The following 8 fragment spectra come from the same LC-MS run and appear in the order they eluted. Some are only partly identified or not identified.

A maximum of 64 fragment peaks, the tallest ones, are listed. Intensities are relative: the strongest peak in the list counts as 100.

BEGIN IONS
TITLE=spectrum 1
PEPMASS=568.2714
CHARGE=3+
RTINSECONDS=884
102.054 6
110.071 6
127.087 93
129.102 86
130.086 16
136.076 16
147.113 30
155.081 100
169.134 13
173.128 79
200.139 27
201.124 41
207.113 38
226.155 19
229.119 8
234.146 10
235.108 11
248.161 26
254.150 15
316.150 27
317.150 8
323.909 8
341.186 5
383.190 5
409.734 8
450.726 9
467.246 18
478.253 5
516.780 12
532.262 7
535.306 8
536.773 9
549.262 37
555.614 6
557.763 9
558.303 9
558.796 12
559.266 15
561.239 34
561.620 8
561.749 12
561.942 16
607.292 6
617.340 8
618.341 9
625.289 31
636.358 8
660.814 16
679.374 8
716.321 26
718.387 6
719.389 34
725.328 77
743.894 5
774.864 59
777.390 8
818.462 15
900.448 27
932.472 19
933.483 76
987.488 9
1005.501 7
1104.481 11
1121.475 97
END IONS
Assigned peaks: 147.11 y1, 248.16 y2, 478.25 y4, 607.29 y5, 1121.48 y9, 561.24 y9^2, 625.29 y10^2, 660.81 y11^2, 725.33 y12^2, 774.86 y13^2, 549.26 y14^3, 155.08 b2, 254.15 b3, 383.19 b4, 679.37 b7, 129.10 y1-18, 130.09 y1-17, 716.32 y12-18^2, 127.09 a2, 226.16 a3, 200.14 int AK, 201.12 int VE-28, 229.12 int VE, 102.05 E immonium
Ranked matches:
  GPVEAKPEC[Carbamidomethyl]QETETK: secure, 99%

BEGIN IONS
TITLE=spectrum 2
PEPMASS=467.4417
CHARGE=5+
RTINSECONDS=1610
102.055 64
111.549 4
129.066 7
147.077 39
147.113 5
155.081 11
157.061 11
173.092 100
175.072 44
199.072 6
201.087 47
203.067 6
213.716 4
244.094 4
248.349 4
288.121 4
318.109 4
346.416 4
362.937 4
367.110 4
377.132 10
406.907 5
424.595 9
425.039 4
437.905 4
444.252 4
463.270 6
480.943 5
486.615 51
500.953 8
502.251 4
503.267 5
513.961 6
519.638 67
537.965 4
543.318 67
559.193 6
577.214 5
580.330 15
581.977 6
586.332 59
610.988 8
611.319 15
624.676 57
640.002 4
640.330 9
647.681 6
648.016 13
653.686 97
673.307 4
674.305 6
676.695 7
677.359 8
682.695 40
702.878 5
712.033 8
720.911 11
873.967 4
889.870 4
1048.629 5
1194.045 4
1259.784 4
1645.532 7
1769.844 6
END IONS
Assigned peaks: 147.11 y1, 424.60 y12^3, 486.62 y14^3, 519.64 y15^3, 543.32 y16^3, 586.33 y17^3, 624.68 y18^3, 653.69 y19^3, 682.70 y20^3, 201.09 b2, 288.12 b3, 577.21 b6, 720.91 y14-17^2, 173.09 a2, 129.07 int GA, 147.08 int SS-28, 157.06 int SS-18, 175.07 int SS, 203.07 int SD, 377.13 int SSSD, 102.06 E immonium
Ranked matches:
  AESSSDEAVADTSRRVGGALARK: probable, 90%

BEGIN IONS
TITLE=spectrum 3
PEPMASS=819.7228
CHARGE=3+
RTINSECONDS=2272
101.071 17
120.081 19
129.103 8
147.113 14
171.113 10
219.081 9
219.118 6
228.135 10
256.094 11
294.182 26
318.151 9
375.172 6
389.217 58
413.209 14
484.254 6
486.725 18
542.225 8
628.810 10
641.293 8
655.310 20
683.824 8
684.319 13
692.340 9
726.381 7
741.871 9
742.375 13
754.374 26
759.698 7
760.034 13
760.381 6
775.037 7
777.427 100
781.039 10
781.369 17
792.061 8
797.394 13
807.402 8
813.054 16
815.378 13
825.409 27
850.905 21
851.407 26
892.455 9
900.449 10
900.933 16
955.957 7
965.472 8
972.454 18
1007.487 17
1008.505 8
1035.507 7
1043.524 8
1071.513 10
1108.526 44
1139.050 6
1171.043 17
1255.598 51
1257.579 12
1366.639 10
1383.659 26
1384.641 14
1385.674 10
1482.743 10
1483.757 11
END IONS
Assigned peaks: 147.11 y1, 294.18 y2, 777.43 y6, 389.22 y6^2, 892.46 y7, 1007.49 y8, 1108.53 y9, 1255.60 y10, 1383.66 y11, 692.34 y11^2, 1482.74 y12, 741.87 y12^2, 1035.51 y18^2, 171.11 b2, 129.10 y1-18, 1366.64 y11-17, 683.82 y11-17^2, 655.31 b7-18, 754.37 b8-18, 825.41 b9-18, 228.14 int QV, 484.25 int PRTE, 101.07 Q immonium, 120.08 F immonium, 742.38 y12^2 isotope, 1483.76 y12 isotope
Ranked matches:
  IGTDGTQVAMVQFTDDPRTEFK via the M+1 peak: probable, 90%

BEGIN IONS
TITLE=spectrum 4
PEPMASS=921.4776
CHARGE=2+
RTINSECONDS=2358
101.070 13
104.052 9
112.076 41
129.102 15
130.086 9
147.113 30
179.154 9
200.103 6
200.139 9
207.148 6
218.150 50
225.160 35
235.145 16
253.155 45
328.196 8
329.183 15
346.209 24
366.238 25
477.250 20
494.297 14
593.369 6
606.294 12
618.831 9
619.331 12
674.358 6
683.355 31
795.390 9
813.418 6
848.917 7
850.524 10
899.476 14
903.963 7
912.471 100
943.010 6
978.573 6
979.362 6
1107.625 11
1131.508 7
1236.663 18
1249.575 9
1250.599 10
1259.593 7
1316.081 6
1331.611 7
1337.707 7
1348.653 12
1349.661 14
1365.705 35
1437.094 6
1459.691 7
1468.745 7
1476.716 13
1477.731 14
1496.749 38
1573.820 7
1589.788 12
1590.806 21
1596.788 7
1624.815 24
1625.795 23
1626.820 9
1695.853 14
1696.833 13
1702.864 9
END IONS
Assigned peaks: 147.11 y1, 218.15 y2, 346.21 y3, 477.25 y4, 606.29 y5, 1249.58 y10, 1348.65 y11, 1476.72 y12, 1589.79 y13, 795.39 y13^2, 1702.86 y14, 253.16 b2, 366.24 b3, 494.30 b4, 593.37 b5, 850.52 b7, 978.57 b8, 1107.63 b9, 1236.66 b10, 618.83 b10^2, 1365.71 b11, 683.36 b11^2, 1496.75 b12, 1624.82 b13, 1695.85 b14, 129.10 y1-18, 130.09 y1-17, 200.14 y2-18, 328.20 y3-18, 329.18 y3-17, 1131.51 y9-17, 1331.61 y11-17, 1459.69 y12-17, 235.15 b2-18, 674.36 b11-18^2, 112.08 a1, 225.16 a2, 1337.71 a11, 1468.75 a12, 912.47 parent-18^2, 200.10 int QA, 101.07 Q immonium, 104.05 M immonium, 619.33 b10^2 isotope, 1349.66 y11 isotope, 1477.73 y12 isotope
Ranked matches:
  [Acetyl]-PLLQVTRQEEEMQAK: secure, 99%

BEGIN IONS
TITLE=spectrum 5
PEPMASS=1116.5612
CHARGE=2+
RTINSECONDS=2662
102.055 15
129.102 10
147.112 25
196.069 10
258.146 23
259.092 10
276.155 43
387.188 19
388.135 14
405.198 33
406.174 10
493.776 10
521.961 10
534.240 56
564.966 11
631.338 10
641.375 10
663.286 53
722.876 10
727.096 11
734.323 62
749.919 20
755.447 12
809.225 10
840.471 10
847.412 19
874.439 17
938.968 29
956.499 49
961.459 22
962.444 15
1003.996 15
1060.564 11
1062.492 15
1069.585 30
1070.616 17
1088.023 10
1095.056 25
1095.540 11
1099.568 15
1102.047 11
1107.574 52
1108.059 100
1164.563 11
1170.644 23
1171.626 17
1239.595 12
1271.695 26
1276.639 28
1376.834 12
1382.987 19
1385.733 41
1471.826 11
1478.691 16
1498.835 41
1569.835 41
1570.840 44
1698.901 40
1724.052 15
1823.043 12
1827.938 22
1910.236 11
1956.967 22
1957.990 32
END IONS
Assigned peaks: 147.11 y1, 276.16 y2, 405.20 y3, 534.24 y4, 663.29 y5, 734.32 y6, 847.41 y7, 961.46 y8, 1062.49 y9, 1276.64 y11, 1478.69 y13, 874.44 y15^2, 938.97 y16^2, 956.50 b8, 1069.59 b9, 1170.64 b10, 1271.70 b11, 1385.73 b12, 1498.84 b13, 749.92 b13^2, 1569.84 b14, 1698.90 b15, 1827.94 b16, 1956.97 b17, 129.10 y1-18, 258.15 y2-18, 387.19 y3-18, 1107.57 parent-18^2, 1108.06 parent-17^2, 259.09 int EE, 388.14 int EEE, 102.06 E immonium, 1570.84 b14 isotope
Ranked matches:
  LLEERISDLTTNLAEEEEK: secure, 99%

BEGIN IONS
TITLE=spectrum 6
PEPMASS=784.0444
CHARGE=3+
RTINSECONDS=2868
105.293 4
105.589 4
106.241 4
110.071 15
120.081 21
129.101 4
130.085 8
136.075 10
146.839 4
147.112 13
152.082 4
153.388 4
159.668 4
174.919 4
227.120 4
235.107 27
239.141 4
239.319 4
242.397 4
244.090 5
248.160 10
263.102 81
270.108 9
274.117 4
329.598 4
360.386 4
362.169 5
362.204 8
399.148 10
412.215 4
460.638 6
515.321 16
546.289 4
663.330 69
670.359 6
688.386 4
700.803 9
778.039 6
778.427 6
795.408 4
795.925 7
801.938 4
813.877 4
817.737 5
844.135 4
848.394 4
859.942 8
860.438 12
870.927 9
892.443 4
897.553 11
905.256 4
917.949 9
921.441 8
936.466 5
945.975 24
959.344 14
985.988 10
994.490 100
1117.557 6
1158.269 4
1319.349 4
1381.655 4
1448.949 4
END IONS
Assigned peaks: 147.11 y1, 248.16 y2, 362.20 y3, 515.32 y9^2, 795.41 y14^2, 859.94 y15^2, 945.98 y17^2, 663.33 y18^3, 263.10 b2, 362.17 b3, 994.49 b18^2, 129.10 y1-18, 130.09 y1-17, 985.99 y18-17^2, 235.11 a2, 778.04 parent-17^3, 270.11 int PGD, 399.15 int PGDE, 120.08 F immonium, 860.44 y15^2 isotope
Ranked matches:
  FDVPGDENAEMDARTILLNTK via the M+1 peak: probable, 85%
  none of these: outside chance, 15%

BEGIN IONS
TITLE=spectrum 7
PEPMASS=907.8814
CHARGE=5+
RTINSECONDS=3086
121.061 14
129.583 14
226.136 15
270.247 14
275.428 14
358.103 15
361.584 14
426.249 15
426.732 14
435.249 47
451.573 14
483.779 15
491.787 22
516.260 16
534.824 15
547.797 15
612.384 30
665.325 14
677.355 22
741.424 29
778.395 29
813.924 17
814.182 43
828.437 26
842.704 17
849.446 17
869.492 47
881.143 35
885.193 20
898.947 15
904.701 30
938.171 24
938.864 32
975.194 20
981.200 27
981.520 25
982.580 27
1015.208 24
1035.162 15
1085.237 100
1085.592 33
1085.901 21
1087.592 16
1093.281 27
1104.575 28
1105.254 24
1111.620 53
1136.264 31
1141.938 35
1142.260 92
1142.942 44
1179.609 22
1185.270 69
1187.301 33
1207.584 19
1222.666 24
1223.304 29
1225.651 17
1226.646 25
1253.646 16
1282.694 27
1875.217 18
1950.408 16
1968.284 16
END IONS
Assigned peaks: 677.36 y6, 778.40 y7, 849.45 y8, 516.26 y14^3, 938.17 y25^3, 1141.94 y31^3, 612.38 b5, 741.42 b6, 869.49 b7, 435.25 b7^2, 982.58 b8, 491.79 b8^2, 1111.62 b9, 1225.65 b10, 1282.69 b11, 426.25 b7-18^2, 426.73 b7-17^2, 547.80 b9-17^2, 1226.65 b10 isotope
Ranked matches:
  IRTLQEQLENGPNTQLARLQQENSILRDALNQATSQVESK via the M+1 peak: favoured, 80%
  none of these: outside chance, 20%

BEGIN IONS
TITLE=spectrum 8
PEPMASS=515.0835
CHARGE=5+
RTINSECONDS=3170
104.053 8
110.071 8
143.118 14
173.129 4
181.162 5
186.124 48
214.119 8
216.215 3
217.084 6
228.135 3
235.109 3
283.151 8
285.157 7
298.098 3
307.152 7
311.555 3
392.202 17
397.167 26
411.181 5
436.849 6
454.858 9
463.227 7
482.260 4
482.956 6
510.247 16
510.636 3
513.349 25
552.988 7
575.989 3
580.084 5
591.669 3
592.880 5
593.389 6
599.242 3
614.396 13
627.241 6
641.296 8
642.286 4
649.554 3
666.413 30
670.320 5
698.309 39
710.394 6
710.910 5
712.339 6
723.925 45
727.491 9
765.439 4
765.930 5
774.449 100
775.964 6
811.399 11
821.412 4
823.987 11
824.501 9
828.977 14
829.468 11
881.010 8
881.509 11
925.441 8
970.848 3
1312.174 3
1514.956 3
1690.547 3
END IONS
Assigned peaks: 513.35 y4, 614.40 y5, 727.49 y6, 592.88 y10^2, 666.41 y11^2, 723.93 y12^2, 482.96 y12^3, 774.45 y13^2, 823.99 y14^2, 881.01 y15^2, 397.17 b3, 510.25 b4, 641.30 b5, 698.31 b6, 811.40 b7, 925.44 b8, 463.23 b8^2, 765.44 y13-18^2, 765.93 y13-17^2, 482.26 a4, 670.32 a6, 186.12 int NV-28, 214.12 int NV, 217.08 int TD, 228.14 int IN, 285.16 int GIN, 298.10 int C[Carbamidomethyl]H, 411.18 int C[Carbamidomethyl]HL, 104.05 M immonium, 110.07 H immonium, 881.51 y15^2 isotope
Ranked matches:
  VC[Carbamidomethyl]HLMGINVTDFTRSILTPRIK: secure, 99%

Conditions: Taxon: Homo sapiens. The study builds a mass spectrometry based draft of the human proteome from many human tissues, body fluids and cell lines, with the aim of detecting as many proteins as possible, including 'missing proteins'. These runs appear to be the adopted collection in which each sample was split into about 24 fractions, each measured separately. The digestion used trypsin. Fragmentation method: HCD.